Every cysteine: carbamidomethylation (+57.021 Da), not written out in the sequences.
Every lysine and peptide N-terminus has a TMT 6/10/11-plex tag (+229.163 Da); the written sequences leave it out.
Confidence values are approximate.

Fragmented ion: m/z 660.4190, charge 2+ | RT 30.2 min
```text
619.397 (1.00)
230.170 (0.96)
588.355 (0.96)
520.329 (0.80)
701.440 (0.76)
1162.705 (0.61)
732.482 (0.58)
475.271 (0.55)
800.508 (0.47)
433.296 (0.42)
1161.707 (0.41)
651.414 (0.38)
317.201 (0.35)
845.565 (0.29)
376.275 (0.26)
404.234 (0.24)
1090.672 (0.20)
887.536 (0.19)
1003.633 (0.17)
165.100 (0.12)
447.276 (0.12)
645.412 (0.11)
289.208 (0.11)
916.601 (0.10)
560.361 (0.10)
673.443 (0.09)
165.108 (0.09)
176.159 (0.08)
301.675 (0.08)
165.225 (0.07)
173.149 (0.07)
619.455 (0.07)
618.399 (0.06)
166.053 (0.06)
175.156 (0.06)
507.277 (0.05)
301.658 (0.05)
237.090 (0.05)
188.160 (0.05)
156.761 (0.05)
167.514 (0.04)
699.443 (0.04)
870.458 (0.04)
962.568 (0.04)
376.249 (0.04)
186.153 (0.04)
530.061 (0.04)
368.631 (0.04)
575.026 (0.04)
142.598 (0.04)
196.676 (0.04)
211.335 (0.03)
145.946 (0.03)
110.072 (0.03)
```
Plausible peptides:
1. SSALIVSGK (prob. 99%)
Molecular formula: C53[13C]8H108N12[15N]2O17; Calculated monoisotopic mass: 1318.8226 Da; Backbone bonds with an ion: 8 of 8; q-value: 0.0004; Measured neutral mass: 1318.823 Da; Specificity: one end was not made by the enzyme; Order not shown by the fragments: none
Peaks accounted for:
```text
619.397 (1.00) [y4]
230.170 (0.96) [intact tag]
588.355 (0.96) [b4]
520.329 (0.80) [y3]
701.440 (0.76) [b5]
1162.705 (0.61) [unassigned]
732.482 (0.58) [y5]
475.271 (0.55) [b3]
800.508 (0.47) [b6]
433.296 (0.42) [y2]
1161.707 (0.41) [unassigned]
651.414 (0.38) [precursor-H2O++]
317.201 (0.35) [b1]
845.565 (0.29) [y6]
376.275 (0.26) [y1]
404.234 (0.24) [b2]
1090.672 (0.20) [unassigned]
887.536 (0.19) [b7]
1003.633 (0.17) [y8]
165.100 (0.12) [unassigned]
447.276 (0.12) [a3]
645.412 (0.11) [unassigned]
289.208 (0.11) [a1]
916.601 (0.10) [y7]
560.361 (0.10) [a4]
673.443 (0.09) [a5]
165.108 (0.09) [unassigned]
176.159 (0.08) [unassigned]
301.675 (0.08) [unassigned]
165.225 (0.07) [unassigned]
173.149 (0.07) [unassigned]
619.455 (0.07) [unassigned]
618.399 (0.06) [unassigned]
166.053 (0.06) [unassigned]
175.156 (0.06) [unassigned]
507.277 (0.05) [unassigned]
301.658 (0.05) [unassigned]
237.090 (0.05) [unassigned]
188.160 (0.05) [unassigned]
156.761 (0.05) [unassigned]
167.514 (0.04) [unassigned]
699.443 (0.04) [unassigned]
870.458 (0.04) [unassigned]
962.568 (0.04) [unassigned]
376.249 (0.04) [unassigned]
186.153 (0.04) [unassigned]
530.061 (0.04) [unassigned]
368.631 (0.04) [unassigned]
575.026 (0.04) [unassigned]
142.598 (0.04) [unassigned]
196.676 (0.04) [unassigned]
211.335 (0.03) [unassigned]
145.946 (0.03) [unassigned]
110.072 (0.03) [unassigned]
```

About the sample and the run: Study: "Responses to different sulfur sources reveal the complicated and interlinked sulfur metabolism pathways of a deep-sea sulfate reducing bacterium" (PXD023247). Sample: Oceanidesulfovibrio marinus. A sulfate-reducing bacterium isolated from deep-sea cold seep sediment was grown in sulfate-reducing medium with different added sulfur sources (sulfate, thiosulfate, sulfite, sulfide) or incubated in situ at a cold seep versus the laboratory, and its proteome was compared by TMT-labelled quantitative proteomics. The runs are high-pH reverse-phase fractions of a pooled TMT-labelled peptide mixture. Recorded for this sample: run type: fraction series; strain: CS1; material: cells. Protein cleavage by trypsin. Fragmentation by HCD; spectra measured on Q Exactive Plus.